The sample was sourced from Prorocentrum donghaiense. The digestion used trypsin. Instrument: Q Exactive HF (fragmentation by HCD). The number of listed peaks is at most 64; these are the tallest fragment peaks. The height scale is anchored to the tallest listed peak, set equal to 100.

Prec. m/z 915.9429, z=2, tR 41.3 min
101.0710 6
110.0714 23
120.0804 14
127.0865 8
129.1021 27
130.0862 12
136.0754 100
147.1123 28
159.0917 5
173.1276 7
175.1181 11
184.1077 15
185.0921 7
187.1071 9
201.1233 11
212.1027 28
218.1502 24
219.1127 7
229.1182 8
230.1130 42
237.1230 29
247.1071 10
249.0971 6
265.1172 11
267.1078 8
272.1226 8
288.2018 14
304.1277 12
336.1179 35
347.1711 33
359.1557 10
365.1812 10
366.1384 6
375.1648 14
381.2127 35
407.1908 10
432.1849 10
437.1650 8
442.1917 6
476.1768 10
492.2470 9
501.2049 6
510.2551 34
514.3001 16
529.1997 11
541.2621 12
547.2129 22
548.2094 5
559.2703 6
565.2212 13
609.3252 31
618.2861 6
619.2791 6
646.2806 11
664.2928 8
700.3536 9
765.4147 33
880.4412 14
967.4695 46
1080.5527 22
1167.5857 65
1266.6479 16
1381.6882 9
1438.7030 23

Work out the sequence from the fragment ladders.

In neutral form, the 2+ precursor at m/z 915.9429 has a mass of 1829.871 Da.

Starting from water plus a proton (19.018), the y series reads from the C-terminus:
y1 147.1123: +128.0945 = K
y2 218.1502: +71.0379 = A
y3 381.2127: +163.0625 = Y
y4 510.2551: +129.0424 = E
y5 609.3252: +99.0701 = V
y ion 765.4147: +156.0895 = possibly R, or G + V
y ion 880.4412: +115.0265 = D
y ion 967.4695: +87.0283 = S
y ion 1080.5527: +113.0832 = L/I
y ion 1167.5857: +87.0330 = S
y ion 1266.6479: +99.0622 = V
y ion 1381.6882: +115.0403 = D
y ion 1438.7030: +57.0148 = G
Between the last y ion and the whole peptide (MH+): 392.18 = a gap (residues unknown)

b series, N-terminal end first, starting from the mass of a proton (1.007):
b ion 230.1130: +229.1057 = possibly Q + T
b ion 565.2212: +335.1082 = a gap (residues unknown)
b ion 664.2928: +99.0716 = V

b 230.1130 plus y 1438.7030 differs from the neutral mass plus two protons by 163.07 = Y

Result: (229.1057 Da)YGDVSLSD(156.0895 Da)VEYAK, incomplete where a mass is shown. L = Leu or Ile.

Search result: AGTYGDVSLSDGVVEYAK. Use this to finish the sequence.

Gap 229.1057 -> AGT (229.106)
Gap 156.0895 -> GV (156.090)
Calculated mass 1829.868 Da; observed 1829.871 Da.

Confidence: very high, 99%
Assigned peaks: 136.0754 (Y immonium), 1167.5857 (y11), 967.4695 (y9), 230.1130 (b3), 336.1179 (internal YGD), 381.2127 (y3), 510.2551 (y4), 765.4147 (y7), 609.3252 (y5), 237.1230 (internal TY-CO), 147.1123 (y1), 212.1027 (b3-H2O), 129.1021 (y1-H2O), 218.1502 (y2), 1438.7030 (y14), 1080.5527 (y10), 547.2129 (b6-H2O), 1266.6479 (y12), 880.4412 (y8), 375.1648 (b4-H2O), 565.2212 (b6), 130.0862 (y1-NH3), 646.2806 (b7-H2O), 265.1172 (internal TY), 201.1233 (y2-NH3), 247.1071 (internal TY-H2O), 432.1849 (b5-H2O), 359.1557 (internal GDVS), 187.1071 (internal VS), 1381.6882 (y13), 492.2470 (y4-H2O), 664.2928 (b7), 229.1182 (internal VE), 437.1650 (internal TYGD), 272.1226 (internal GDV), 101.0710 (a2)